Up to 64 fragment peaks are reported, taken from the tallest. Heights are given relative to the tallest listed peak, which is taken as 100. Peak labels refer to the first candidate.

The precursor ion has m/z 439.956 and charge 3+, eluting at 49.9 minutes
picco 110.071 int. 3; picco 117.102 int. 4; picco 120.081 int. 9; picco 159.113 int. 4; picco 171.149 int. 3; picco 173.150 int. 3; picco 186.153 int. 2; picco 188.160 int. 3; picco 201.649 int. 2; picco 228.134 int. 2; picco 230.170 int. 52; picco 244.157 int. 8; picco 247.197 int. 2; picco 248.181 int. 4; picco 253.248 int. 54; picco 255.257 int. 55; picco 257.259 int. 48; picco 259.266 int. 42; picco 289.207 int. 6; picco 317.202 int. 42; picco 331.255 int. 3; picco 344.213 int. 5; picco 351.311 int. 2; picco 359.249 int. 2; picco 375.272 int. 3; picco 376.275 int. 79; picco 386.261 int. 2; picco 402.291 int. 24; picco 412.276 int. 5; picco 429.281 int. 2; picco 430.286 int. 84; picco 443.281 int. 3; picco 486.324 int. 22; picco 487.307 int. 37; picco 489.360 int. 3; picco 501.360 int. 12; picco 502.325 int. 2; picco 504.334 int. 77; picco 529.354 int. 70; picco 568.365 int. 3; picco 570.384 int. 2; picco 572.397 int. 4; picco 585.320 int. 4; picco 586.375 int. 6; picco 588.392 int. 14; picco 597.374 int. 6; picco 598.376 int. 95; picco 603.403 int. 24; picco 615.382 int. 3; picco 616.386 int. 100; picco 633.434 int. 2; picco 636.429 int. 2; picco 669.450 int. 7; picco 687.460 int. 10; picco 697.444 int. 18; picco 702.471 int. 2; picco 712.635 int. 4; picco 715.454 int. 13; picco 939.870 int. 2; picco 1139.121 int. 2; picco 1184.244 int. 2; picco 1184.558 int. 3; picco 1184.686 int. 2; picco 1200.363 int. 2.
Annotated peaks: 376.275 [y1 +K(+229.16)]; 504.334 [y2 +Q]; 603.403 [y3 +V]; 702.471 [y4 +V]; 317.202 [b1 +(+229.16)-S]; 430.286 [b2 +I]; 529.354 [b3 +V]; 616.386 [b4 +S]; 715.454 [b5 +V]; 359.249 [y1-NH3]; 486.324 [y2-H2O]; 487.307 [y2-NH3]; 244.157 [y2-NH3++]; 586.375 [y3-NH3]; 412.276 [b2-H2O]; 598.376 [b4-H2O]; 697.444 [b5-H2O]; 289.207 [a1]; 402.291 [a2]; 501.360 [a3]; 588.392 [a4]; 687.460 [a5]; 228.134 [VQ internal]; 230.170 [cleaved tag]
Matches:
1) (+229.16)-SIVSVVQK(+229.16) (prob. 99%)
Modified residues: a TMT 6/10/11-plex tag on the N-terminus and a TMT 6/10/11-plex tag on K8
Molecular formula: C54[13C]8H110N12[15N]2O16
Theoretical neutral mass: 1316.8433 Da
Explained intensity: 72%
From protein: Co-chaperone protein p23 (KIW84_030986, A0A9D4XR91)
Protein positions: 84-91
Taxon: Pisum sativum

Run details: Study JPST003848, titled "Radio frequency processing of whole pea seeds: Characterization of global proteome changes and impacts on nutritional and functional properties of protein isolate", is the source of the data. The sample was prepared from Lathyrus oleraceus subsp. oleraceus. Recorded for this sample: material: seed protein isolate. Proteolysis was carried out with trypsin. Measurements were performed with Q Exactive as the instrument.